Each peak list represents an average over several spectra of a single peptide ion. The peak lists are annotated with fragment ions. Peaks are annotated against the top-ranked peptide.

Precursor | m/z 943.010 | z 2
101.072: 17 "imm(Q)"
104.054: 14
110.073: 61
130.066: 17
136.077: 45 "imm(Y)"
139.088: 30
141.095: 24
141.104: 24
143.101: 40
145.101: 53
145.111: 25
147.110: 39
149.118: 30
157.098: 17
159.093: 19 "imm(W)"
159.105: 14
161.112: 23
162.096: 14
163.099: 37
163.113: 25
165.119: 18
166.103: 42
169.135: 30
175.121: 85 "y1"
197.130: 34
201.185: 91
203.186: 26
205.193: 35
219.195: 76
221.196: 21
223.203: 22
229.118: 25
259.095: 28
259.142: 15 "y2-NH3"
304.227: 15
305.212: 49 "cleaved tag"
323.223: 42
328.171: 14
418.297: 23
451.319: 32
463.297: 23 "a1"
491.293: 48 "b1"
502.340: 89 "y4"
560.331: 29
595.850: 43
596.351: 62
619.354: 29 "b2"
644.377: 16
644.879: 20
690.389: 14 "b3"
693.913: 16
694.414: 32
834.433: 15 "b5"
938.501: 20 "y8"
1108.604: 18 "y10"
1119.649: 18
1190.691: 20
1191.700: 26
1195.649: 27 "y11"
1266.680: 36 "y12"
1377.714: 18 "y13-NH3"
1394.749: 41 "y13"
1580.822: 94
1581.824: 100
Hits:
#1 [+304.2054]-WQASGLGYTDLITR, 99%
Chemical formula: C78[13C]7H133N22[15N]O25; Monoisotopic mass: 1884.0048 Da; Backbone bonds with an ion: 8 of 13; From protein: D-alanine--D-alanine ligase A (ddlA, P0A6J8); Protein positions: 332-345

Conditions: Species of origin: Escherichia coli. Fragmentation by HCD.